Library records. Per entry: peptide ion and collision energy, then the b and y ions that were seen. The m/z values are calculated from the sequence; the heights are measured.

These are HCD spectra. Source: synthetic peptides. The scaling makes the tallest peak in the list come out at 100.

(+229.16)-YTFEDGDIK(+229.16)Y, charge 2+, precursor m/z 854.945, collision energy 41
393.23   92 "b1"; 494.28   65 "b2"; 539.34   68 "y2"; 641.35   28 "b3"; 652.42   73 "y3"; 764.41   4 "b9²⁺"; 767.45   7 "y4"; 770.39   28 "b4"
824.47   38 "y5"; 885.42   64 "b5"; 939.50   13 "y6"; 942.44   10 "b6"; 1057.47   100 "b7"; 1068.54   9 "y7"; 1170.55   11 "b8"; 1215.61   8 "y8"
1316.66   9 "y9"

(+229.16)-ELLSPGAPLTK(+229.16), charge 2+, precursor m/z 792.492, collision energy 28
359.21   23 "b1"; 376.28   12 "y1"; 472.30   32 "b2"; 477.32   9 "y2"; 500.31   3 "y8²⁺"; 585.38   60 "b3"; 672.41   100 "b4"; 687.46   50 "y4"
758.50   4 "y5"; 815.52   8 "y6"; 826.49   6 "b6"; 897.52   31 "b7"; 912.57   96 "y7"; 999.60   44 "y8"; 1107.66   2 "b9"; 1112.69   19 "y9"
1208.71   5 "b10"; 1225.77   10 "y10"

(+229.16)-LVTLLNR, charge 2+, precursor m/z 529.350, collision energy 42
175.12   100 "y1"; 289.16   13 "y2"; 343.25   66 "b1"; 402.25   9 "y3"; 442.32   45 "b2"; 515.33   7 "y4"; 543.37   95 "b3"; 616.38   20 "y5"
656.45   66 "b4"; 715.45   30 "y6"; 769.54   16 "b5"

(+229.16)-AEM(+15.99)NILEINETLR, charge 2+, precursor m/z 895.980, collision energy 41
175.12   100 "y1"; 288.20   18 "y2"; 301.21   87 "b1"; 389.25   44 "y3"; 430.25   94 "b2"; 518.29   14 "y4"; 577.29   11 "b3"; 632.34   20 "y5"
691.33   31 "b4"; 745.42   73 "y6"; 804.41   24 "b5"; 874.46   24 "y7"; 917.50   13 "b6"; 987.55   40 "y8"; 1046.54   16 "b7"; 1100.63   20 "y9"
1214.67   36 "y10"

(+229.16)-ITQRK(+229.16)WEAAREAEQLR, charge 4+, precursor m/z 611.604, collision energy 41
175.12   100 "y1"; 288.20   6 "y2"; 343.25   14 "b1"; 364.73   4 "b4²⁺"; 416.26   22 "y3"; 444.30   7 "b2"; 451.25   2 "y7²⁺"; 467.62   5 "b7³⁺"
486.76   2 "y8²⁺"; 514.98   2 "b9³⁺"; 522.28   33 "y9²⁺"; 543.36   2 "b5²⁺"; 545.30   9 "y4"; 567.01   6 "b10³⁺"; 586.80   3 "y10²⁺"; 610.02   2 "b11³⁺"
616.34   22 "y5"; 624.68   3 "y13³⁺"; 633.70   2 "b12³⁺"; 636.40   1 "b6²⁺"; 676.72   14 "b13³⁺"; 679.84   6 "y11²⁺"; 700.92   4 "b7²⁺"; 701.05   3 "y15³⁺"
719.40   11 "b14³⁺"; 728.46   6 "b4"; 745.38   18 "y6"; 757.10   41 "b15³⁺"; 771.96   4 "b9²⁺"; 858.47   3 "y12²⁺"; 936.52   4 "y13²⁺"; 1043.56   3 "y9"

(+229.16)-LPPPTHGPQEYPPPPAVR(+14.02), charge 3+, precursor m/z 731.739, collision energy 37
189.13   25 "y1"; 277.18   5 "y5²⁺"; 288.20   1 "y2"; 325.70   9 "y6²⁺"; 343.25   85 "b1"; 374.23   9 "y7²⁺"; 436.76   9 "b6²⁺"; 440.31   15 "b2"
456.29   6 "y4"; 465.27   18 "b7²⁺"; 513.80   2 "b8²⁺"; 537.36   2 "b3"; 553.35   15 "y5"; 577.83   15 "b9²⁺"; 642.35   24 "b10²⁺"; 650.40   30 "y6"
723.88   10 "b11²⁺"; 729.88   3 "y13²⁺"; 735.46   19 "b5"; 747.45   100 "y7"; 772.41   2 "b12²⁺"; 828.93   1 "y15²⁺"; 869.46   1 "b14²⁺"; 872.52   9 "b6"
877.45   5 "y16²⁺"; 910.51   16 "y8"; 917.99   2 "b15²⁺"; 925.98   4 "y17²⁺"; 929.54   4 "b7"; 1039.56   8 "y9"; 1167.62   2 "y10"; 1264.67   6 "y11"
1321.69   6 "y12"

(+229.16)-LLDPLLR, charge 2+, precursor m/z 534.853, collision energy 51
175.12   95 "y1"; 288.20   12 "y2"; 343.25   60 "b1"; 401.29   4 "y3"; 456.34   29 "b2"; 498.34   100 "y4"; 571.37   94 "b3"; 668.42   6 "b4"
781.50   1 "b5"

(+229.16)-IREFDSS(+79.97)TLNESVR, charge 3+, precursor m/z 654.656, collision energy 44
175.12   100 "y1"; 250.18   17 "b2²⁺"; 274.19   12 "y2"; 314.70   15 "b3²⁺"; 343.25   21 "b1"; 361.22   29 "y3"; 388.24   7 "b4²⁺"; 445.75   67 "b5²⁺"
489.27   7 "b6²⁺"; 490.26   13 "y4"; 604.30   29 "y5"; 717.39   14 "y6"; 775.47   3 "b4"; 818.44   7 "y7"; 890.49   8 "b5"